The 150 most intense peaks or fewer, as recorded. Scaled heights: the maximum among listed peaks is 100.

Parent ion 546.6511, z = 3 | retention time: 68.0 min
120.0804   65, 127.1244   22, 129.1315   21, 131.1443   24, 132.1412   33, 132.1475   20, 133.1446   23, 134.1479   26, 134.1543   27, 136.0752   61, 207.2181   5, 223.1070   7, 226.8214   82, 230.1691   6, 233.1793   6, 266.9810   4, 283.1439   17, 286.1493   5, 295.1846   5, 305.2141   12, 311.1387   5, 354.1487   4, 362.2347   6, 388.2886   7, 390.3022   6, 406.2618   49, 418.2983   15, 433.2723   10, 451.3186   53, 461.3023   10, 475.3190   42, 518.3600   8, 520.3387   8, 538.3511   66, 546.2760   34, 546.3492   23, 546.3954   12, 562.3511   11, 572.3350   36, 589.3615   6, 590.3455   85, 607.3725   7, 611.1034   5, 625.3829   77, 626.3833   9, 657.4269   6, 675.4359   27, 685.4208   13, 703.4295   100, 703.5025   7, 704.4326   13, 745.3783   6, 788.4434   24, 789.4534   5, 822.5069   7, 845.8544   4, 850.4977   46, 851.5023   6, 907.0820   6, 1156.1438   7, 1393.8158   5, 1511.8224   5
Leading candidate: [+304.2071]-TPSIFYSSK[+304.2071]
Certainty: secure, 99%
Mass error: -0.4 ppm | Explained intensity: 77% | Bond coverage: 7 of 8 | Source protein: Organic solvent tolerance-like N-terminal domain-containing protein (Bd0840, Q6MPL1) | Residues: 154-162 | Organism: Bdellovibrio bacteriovorus | Measured neutral mass: 1636.931 Da
Fragment ions:
ion	m/z
y1	451.3186
y2	538.3511
y3	625.3829
y4	788.4434
b1	406.2618
b3	590.3455
b4	703.4295
b5	850.4977
y2-H2O	520.3387
y3-H2O	607.3725
b3-H2O	572.3350
b4-H2O	685.4208
a2	475.3190
a3	562.3511
a4	675.4359
a5	822.5069
int FY-CO	283.1439
int FY	311.1387
imm(F)	120.0804
imm(Y)	136.0752
cleaved tag	305.2141
tag reporter	127.1244
tag reporter	129.1315
tag reporter	131.1443
tag reporter	132.1412
tag reporter	132.1475
tag reporter	133.1446
tag reporter	134.1479
tag reporter	134.1543
y3+i	626.3833
b4+i	704.4326
y4+i	789.4534
b5+i	851.5023

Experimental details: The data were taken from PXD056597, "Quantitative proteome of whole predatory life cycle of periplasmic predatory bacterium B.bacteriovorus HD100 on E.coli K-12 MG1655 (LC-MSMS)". Sample species: Bdellovibrio bacteriovorus HD100. Enzyme used for proteolysis: trypsin. Instrument = Orbitrap Fusion Lumos.